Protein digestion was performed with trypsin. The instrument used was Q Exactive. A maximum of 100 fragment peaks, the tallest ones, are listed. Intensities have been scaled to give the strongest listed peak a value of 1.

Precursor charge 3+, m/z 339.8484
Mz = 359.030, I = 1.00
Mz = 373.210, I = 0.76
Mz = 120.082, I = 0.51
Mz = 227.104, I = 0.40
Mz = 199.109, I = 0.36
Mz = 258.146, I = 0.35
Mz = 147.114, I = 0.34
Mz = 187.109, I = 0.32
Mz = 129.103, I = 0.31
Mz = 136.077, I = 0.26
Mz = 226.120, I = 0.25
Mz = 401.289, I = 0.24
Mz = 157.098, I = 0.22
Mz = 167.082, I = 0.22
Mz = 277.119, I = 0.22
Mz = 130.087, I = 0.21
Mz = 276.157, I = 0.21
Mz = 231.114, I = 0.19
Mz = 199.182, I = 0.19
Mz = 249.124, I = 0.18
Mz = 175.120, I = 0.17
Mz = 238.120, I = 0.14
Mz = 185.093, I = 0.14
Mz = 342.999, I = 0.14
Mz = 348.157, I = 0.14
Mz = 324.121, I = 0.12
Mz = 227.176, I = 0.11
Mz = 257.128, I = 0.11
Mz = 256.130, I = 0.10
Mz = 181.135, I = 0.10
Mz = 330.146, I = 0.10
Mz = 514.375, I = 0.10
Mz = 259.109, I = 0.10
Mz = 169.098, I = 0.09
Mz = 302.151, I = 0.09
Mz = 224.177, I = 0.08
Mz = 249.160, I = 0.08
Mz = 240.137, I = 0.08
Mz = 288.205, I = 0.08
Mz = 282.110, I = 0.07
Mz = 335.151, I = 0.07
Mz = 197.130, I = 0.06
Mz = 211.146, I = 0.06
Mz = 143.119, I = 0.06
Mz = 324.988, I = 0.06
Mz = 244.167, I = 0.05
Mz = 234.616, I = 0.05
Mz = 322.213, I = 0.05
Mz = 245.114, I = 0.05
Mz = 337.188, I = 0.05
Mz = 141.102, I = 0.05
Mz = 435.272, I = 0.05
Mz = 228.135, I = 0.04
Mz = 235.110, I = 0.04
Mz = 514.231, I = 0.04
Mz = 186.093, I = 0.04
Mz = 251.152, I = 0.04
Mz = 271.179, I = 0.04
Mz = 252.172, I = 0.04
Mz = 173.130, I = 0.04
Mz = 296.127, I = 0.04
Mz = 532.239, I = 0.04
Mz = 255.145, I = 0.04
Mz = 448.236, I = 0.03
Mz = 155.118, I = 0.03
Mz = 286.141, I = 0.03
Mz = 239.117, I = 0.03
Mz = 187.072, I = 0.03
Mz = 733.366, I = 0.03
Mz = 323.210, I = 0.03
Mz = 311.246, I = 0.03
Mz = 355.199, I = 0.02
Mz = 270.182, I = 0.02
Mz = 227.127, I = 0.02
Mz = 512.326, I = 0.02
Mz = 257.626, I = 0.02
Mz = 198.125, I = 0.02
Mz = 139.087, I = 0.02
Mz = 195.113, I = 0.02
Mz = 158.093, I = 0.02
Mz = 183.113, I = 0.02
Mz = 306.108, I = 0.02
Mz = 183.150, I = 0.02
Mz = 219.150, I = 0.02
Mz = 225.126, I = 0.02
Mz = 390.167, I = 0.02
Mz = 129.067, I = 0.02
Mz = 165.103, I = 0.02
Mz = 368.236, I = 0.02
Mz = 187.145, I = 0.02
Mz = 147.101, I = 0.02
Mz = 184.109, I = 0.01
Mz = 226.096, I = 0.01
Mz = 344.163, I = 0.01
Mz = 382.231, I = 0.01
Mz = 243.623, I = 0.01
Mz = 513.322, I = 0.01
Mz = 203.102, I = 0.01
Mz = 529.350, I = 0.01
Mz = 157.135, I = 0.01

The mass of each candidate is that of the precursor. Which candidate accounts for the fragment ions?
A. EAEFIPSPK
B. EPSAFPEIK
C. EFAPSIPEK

Selected: C, EFAPSIPEK. Totals of matched b and y ions: 2 for A, 3 for B and 7 for C.

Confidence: almost certain
Assigned peaks: y1 at 147.114, y2 at 276.157, y3 at 373.210, y3^2 at 187.109, b2 at 277.119, b3 at 348.157, b5 at 532.239, y1-H2O at 129.103, y1-NH3 at 130.087, y2-H2O at 258.146, y3-H2O at 355.199, b2-H2O at 259.109, b3-H2O at 330.146, b5-H2O at 514.231, a2 at 249.124, internal APS-H2O at 238.120, internal APS at 256.130, immonium F at 120.082